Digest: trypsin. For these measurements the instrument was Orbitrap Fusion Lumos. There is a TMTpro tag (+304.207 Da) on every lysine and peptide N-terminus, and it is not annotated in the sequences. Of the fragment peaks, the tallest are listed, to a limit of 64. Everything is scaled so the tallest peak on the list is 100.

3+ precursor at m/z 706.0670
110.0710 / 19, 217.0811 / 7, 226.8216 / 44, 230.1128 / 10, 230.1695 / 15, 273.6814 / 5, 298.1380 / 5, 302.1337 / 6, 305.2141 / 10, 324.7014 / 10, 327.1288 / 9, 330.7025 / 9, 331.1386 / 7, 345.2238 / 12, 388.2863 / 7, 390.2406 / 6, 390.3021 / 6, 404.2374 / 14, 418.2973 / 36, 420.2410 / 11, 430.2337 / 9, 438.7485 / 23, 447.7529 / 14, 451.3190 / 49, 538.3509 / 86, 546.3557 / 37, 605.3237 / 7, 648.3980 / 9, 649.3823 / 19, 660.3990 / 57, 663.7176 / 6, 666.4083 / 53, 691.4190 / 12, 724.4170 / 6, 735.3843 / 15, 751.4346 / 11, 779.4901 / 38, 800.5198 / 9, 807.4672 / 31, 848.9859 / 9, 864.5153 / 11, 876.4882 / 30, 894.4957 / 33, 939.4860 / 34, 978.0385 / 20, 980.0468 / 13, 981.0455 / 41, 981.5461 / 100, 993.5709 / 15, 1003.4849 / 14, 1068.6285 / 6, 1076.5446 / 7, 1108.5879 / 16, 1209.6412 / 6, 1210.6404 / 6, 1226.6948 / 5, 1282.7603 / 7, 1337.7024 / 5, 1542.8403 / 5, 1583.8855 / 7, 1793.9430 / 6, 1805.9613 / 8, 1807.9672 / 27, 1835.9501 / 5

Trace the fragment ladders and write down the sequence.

Given a precursor m/z of 706.0670 and a charge of 3+, the neutral mass equals 2115.179 Da.

y ions: C-terminus first, starting mass water plus a proton (19.018):
y1 451.3190: +432.3012 = K(+304.21)
y2 538.3509: +87.0319 = S
y3 666.4083: +128.0574 = Q
y4 779.4901: +113.0818 = L/I
How far from the last y ion to MH+? 1336.70 = residues not identified by this step

b series, N-terminal residue first, counted from a proton (1.007):
b1 418.2973: +417.2900 = L/I with the terminal +304.21
b2 546.3557: +128.0584 = Q
b3 660.3990: +114.0433 = N
b4 807.4672: +147.0682 = F
b5 894.4957: +87.0285 = S
b6 993.5709: +99.0752 = V
b7 1108.5879: +115.0170 = D
b8 1209.6412: +101.0533 = T
b9 1337.7024: +128.0612 = Q

Assigned peptide LQNFSVDTQLQSK, theoretical mass 2115.182 Da. These steps cannot tell L from I.

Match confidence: near certain
Assigned peaks:
217.0811	int DT
230.1128	int TQ
302.1337	int SVD
305.2141	tag ion
324.7014	y3-H2O++
390.3021	a1
418.2973	b1
451.3190	y1
538.3509	y2
546.3557	b2
648.3980	y3-H2O
649.3823	y3-NH3
660.3990	b3
666.4083	y3
779.4901	y4
807.4672	b4
876.4882	b5-H2O
894.4957	b5
993.5709	b6
1108.5879	b7
1209.6412	b8
1210.6404	b8 iso1
1337.7024	b9
Apparently also in the isolation window: M[Oxidation]VVTLIHPIAM[Oxidation]DDGLR (3+, m/z 706.38): y3 345.2238, b4 751.4346, b5 864.5153, y9 1003.4849